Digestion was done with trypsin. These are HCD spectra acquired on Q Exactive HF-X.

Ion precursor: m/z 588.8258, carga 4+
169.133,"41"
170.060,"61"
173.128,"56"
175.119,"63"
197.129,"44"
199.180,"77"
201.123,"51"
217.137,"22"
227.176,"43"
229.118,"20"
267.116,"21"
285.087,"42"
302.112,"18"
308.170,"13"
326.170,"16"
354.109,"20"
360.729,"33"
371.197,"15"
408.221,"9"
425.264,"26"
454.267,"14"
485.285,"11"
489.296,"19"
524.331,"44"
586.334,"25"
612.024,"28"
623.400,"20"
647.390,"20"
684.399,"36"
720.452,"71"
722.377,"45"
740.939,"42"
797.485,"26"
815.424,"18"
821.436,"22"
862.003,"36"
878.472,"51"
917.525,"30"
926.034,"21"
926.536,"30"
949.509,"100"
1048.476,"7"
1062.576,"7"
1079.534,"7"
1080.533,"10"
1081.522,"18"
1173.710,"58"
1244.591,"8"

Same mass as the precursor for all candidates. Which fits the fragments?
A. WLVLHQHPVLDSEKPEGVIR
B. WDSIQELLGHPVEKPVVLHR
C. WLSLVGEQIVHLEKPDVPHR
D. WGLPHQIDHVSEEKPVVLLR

Best fit: B
The b and y ions that match come to 1 for A, 14 for B, 1 for C and 1 for D.

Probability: 0.99
Peak labels: 720.452 y6; 175.119 y1; 1173.710 y10; 524.331 y4; 740.939 y13(2+); 862.003 y15(2+); 684.399 y12(2+); 360.729 y6(2+); 917.525 y16-NH3(2+); 926.536 y16(2+) iso1; 425.264 y3; 797.485 y14(2+); 926.034 y16(2+); 623.400 y5; 489.296 y8(2+); 302.112 b2; 326.170 internal-PVE; 454.267 internal-PVEK; 308.170 internal-LGH